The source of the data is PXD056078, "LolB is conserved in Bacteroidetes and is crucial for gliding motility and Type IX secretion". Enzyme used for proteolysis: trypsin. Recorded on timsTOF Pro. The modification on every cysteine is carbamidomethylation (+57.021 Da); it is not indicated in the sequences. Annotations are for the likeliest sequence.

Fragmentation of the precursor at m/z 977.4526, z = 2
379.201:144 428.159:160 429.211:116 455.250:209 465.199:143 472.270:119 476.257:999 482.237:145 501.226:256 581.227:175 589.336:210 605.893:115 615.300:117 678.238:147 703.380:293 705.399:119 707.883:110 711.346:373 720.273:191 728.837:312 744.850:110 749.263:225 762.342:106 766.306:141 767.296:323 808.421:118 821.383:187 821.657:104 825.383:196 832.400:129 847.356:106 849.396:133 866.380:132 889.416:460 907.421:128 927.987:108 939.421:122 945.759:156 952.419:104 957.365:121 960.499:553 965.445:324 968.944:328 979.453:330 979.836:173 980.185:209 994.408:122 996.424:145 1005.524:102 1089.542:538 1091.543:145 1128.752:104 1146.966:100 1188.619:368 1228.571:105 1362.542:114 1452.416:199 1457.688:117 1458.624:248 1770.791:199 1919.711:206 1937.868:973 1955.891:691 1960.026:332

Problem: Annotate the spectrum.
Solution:
379.201 y3 +TMK
476.257 y4 +P
589.336 y5 +L
703.380 y6 +N
960.499 y8 +AW
1089.542 y9 +E
1188.619 y10 +V
744.850 y13++ +DNA
581.227 b5
766.306 b7 +NA
994.408 b9 +VE
678.238 b6-NH3
749.263 b7-NH3
847.356 b8-H2O
968.944 p-NH3++

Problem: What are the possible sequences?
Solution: SYNTDNAVEAWNLPTMK
Match confidence: 99%

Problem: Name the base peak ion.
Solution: The m/z 476.257 peak is y4, meaning the last 4 residues (PTMK), charge 1+.